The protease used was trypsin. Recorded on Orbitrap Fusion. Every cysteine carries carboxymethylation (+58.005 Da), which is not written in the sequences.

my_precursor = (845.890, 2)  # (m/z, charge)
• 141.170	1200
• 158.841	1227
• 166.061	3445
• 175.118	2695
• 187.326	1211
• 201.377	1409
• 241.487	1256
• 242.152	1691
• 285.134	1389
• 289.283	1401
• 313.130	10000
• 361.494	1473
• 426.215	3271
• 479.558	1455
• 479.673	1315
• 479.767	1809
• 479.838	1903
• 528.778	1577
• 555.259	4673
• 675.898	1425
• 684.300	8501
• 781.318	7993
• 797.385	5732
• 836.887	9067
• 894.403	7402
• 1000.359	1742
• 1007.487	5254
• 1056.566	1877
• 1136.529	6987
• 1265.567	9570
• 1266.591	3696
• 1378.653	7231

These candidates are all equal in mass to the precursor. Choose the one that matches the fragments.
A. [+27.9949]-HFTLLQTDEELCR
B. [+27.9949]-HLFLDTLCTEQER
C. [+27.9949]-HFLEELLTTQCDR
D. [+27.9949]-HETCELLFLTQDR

Answer: C

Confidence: 90%
Fragment ions: y1 +R 175.118, y6 781.318, y7 +L 894.403, y8 +L 1007.487, y9 +E 1136.529, y10 +E 1265.567, y11 +L 1378.653, b1 +[+27.9949]-H 166.061, b2 +F 313.130, b3 +L 426.215, b4 +E 555.259, b5 +E 684.300, b6 +L 797.385, a2 285.134, precursor-H2O²⁺ 836.887